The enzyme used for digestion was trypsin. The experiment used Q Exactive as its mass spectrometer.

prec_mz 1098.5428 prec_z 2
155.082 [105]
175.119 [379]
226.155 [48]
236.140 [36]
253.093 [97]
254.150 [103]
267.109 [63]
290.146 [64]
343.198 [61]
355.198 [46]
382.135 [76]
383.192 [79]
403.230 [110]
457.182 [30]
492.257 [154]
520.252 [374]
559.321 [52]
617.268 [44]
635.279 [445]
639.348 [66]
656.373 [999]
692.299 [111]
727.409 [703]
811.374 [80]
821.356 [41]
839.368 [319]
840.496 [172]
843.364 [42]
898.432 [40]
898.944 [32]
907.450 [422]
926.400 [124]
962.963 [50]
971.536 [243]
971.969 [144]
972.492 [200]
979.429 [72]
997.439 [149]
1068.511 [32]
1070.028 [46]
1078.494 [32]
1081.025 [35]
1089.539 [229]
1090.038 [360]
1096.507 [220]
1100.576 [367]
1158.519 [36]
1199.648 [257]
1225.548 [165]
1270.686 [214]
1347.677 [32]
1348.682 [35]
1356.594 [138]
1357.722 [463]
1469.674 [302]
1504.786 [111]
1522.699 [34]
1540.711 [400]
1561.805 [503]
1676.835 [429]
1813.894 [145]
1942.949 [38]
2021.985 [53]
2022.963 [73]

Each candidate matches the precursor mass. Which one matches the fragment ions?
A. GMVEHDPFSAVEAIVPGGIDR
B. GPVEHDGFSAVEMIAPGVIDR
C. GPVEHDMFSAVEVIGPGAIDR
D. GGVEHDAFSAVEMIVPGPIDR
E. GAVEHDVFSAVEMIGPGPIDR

Answer B: GPVEHDGFSAVEMIAPGVIDR. Matched b and y ions per candidate: 5 for A, 34 for B, 16 for C, 5 for D and 5 for E.

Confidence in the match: 99%
Peak assignments:
155.08 → b2
175.12 → y1
226.16 → a3
236.14 → b3-18
253.09 → int(HD)
254.15 → b3
267.11 → int(EH)
290.15 → y2
355.20 → a4
382.14 → int(EHD)
383.19 → b4
403.23 → y3
457.18 → int(HDGF)
492.26 → a5
520.25 → b5
559.32 → y5
617.27 → b6-18
635.28 → b6
639.35 → y6-17
656.37 → y6
692.30 → b7
727.41 → y7
811.37 → a8
821.36 → b8-18
839.37 → b8
840.50 → y8
898.94 → y17-17(2+)
907.45 → y17(2+)
926.40 → b9
962.96 → y18-18(2+)
971.54 → y9
971.97 → y18(2+)
979.43 → b10-18
997.44 → b10
1068.51 → a11
1070.03 → y20(2+)
1078.49 → b11-18
1089.54 → p-18(2+)
1090.04 → p-17(2+)
1096.51 → b11
1100.58 → y10
1199.65 → y11
1225.55 → b12
1270.69 → y12
1356.59 → b13
1357.72 → y13
1469.67 → b14
1504.79 → y14
1522.70 → b15-18
1540.71 → b15
1561.81 → y15
1676.84 → y16
1813.89 → y17
1942.95 → y18